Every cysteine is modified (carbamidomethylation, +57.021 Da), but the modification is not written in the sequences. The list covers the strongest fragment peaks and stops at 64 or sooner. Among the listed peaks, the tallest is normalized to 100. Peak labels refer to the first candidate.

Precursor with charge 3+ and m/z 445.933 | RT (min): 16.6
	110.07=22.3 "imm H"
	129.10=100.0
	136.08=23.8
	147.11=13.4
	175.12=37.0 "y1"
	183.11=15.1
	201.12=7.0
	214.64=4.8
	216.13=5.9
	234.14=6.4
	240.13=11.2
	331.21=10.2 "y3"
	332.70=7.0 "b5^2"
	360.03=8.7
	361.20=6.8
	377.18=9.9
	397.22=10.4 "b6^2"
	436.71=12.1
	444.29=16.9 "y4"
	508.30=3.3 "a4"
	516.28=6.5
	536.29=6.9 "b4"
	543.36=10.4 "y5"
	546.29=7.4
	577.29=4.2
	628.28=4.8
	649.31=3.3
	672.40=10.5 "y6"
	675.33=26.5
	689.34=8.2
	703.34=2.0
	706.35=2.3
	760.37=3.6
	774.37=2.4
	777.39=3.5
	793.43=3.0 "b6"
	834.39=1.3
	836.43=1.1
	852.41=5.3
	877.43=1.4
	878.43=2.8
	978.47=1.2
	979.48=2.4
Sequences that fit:
1. LRHEKEVLGVR, probability 99%
Calculated monoisotopic mass: 1334.7783 Da
Bonds covered: 6 of 10
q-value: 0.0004
Organism: Homo sapiens
Order not shown by the fragments: L1-E4, G9-V10

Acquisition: Derived from Homo sapiens. Digest: trypsin. The technique used to fragment the peptides was HCD.